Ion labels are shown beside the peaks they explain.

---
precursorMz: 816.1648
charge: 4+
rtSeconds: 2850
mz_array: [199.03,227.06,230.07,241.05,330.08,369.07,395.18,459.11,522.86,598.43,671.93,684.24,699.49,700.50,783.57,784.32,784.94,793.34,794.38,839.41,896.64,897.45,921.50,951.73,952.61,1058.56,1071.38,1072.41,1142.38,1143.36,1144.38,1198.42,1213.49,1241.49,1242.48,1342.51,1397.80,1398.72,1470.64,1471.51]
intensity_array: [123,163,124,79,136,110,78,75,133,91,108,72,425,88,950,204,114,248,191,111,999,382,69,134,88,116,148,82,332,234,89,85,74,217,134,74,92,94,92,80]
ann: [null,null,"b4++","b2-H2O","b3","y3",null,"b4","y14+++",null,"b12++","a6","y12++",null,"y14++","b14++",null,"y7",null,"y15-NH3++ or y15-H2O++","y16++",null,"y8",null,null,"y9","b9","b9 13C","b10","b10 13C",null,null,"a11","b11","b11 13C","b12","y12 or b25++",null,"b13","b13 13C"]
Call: (ac)-SEAEPRETEAVTQPEPAPEIHKPDIVPPR
Posterior probability: 0.99
Mods: acetylation on the N-terminus; Chemical formula: C142H225N39O49; Intensity explained: 76%; Protein match: Y-box-binding protein 2-B (ybx2-b, P45441); Precursor neutral mass: 3260.630 Da; Order not shown by the fragments: S1-A3, P5-E9, P16-A17, P18-I20, P23-V26, P27-R29

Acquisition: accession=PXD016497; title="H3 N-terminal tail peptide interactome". This one is from Xenopus laevis. Peptides were produced with trypsin as the protease. Fragmentation by HCD; spectra measured on Orbitrap Fusion. Fragment tolerance: 0.5 m/z.